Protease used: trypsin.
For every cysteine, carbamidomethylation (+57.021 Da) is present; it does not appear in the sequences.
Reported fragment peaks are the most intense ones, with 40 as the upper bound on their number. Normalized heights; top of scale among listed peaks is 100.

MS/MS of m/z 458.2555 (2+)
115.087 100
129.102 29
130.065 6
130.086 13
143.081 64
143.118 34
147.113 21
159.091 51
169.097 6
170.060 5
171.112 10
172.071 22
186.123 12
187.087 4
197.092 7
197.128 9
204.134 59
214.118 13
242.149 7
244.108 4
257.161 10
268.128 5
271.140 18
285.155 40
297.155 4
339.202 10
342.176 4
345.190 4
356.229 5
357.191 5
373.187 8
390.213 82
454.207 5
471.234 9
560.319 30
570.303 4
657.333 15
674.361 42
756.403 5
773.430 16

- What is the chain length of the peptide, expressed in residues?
  9 residues in total.

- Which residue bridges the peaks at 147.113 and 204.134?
  The spacing comes out at 57.021. That corresponds to glycine (G), residue mass 57.021.

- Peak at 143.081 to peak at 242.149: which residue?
  The gap equals 99.068 and corresponds to valine (V), which has a residue mass of 99.068.

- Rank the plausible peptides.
  AAVNGLWGK [99%]

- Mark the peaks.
  a2 (115.087); y1-18 (129.102); y1-17 (130.086); b2 (143.081); internal-AV-28 (143.118); y1 (147.113); imm. W (159.091); internal-AV (171.112); internal-NG (172.071); y2-18 (186.123); y2 (204.134); internal-VN (214.118); b3 (242.149); internal-WG (244.108); internal-VNG (271.140); internal-AVN (285.155); internal-AVNG (342.176); internal-GLW (357.191); y3-17 (373.187); y3 (390.213); internal-NGLW (471.234); y5 (560.319); y6-17 (657.333); y6 (674.361); y7-17 (756.403); y7 (773.430)

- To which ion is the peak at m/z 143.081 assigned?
  m/z 143.081: b2, the first 2 residues (AA), charge 1+.

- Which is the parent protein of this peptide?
  Hemoglobin subunit beta-1 (Hbb, P02091), residues 10 to 18 (other genes whose proteins hold it: 1).

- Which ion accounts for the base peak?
  That peak, m/z 115.087, is a2: the first 2 residues (AA), charge 1+, minus CO.